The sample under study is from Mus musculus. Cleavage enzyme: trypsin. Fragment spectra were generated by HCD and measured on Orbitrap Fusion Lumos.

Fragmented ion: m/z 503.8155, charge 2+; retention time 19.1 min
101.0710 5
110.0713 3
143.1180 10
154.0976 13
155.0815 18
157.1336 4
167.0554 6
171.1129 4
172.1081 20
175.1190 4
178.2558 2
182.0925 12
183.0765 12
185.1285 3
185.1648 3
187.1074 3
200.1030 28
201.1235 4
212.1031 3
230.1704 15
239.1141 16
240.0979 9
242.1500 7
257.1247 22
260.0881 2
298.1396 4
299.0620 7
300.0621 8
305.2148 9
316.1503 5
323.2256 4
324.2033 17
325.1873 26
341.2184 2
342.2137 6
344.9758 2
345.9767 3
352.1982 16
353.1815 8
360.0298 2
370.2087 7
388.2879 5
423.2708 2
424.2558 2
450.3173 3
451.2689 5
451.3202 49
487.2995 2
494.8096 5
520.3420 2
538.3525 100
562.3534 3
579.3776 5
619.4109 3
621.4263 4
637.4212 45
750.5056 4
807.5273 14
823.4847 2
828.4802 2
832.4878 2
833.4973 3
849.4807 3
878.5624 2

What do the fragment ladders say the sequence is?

For the precursor at m/z 503.8155 in charge state 2+, the neutral mass is 1005.616 Da.

Reading from the C-terminal end, the y series starts at water plus a proton (19.018):
y1 451.3202: +432.3024 = K(+304.21)
y2 538.3525: +87.0323 = S
y3 637.4212: +99.0687 = V
y4 750.5056: +113.0844 = L/I
y5 807.5273: +57.0217 = G
y6 878.5624: +71.0351 = A
From the last y ion to the whole peptide (MH+): 128.06 = Q

b series, N-terminal end first, starting from the mass of a proton (1.007):
b2 200.1030: +199.0957 = maybe A + Q; order not shown
b3 257.1247: +57.0217 = G
b4 370.2087: +113.0840 = L/I
(MH+ - H2O) less the final b ion: 618.40 = a gap of unknown composition

The matched peptide is QAGLVSK[TMTpro], calculated mass 1005.614 Da. The steps do not tell L from I, so the letters chosen there are not shown by the ladders.

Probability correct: 0.99
Peak annotations: 101.0710 (a1); 143.1180 (int GL-CO); 171.1129 (int GL); 172.1081 (a2); 182.0925 (b2-H2O); 183.0765 (b2-NH3); 187.1074 (int VS); 200.1030 (b2); 239.1141 (b3-H2O); 240.0979 (b3-NH3); 242.1500 (int AGL); 257.1247 (b3); 305.2148 (cleaved tag); 341.2184 (int AGLV); 342.2137 (a4); 352.1982 (b4-H2O); 353.1815 (b4-NH3); 370.2087 (b4); 451.2689 (b5-H2O); 451.3202 (y1); 494.8096 (p-H2O^2+); 520.3420 (y2-H2O); 538.3525 (y2); 619.4109 (y3-H2O); 637.4212 (y3); 750.5056 (y4); 807.5273 (y5); 878.5624 (y6)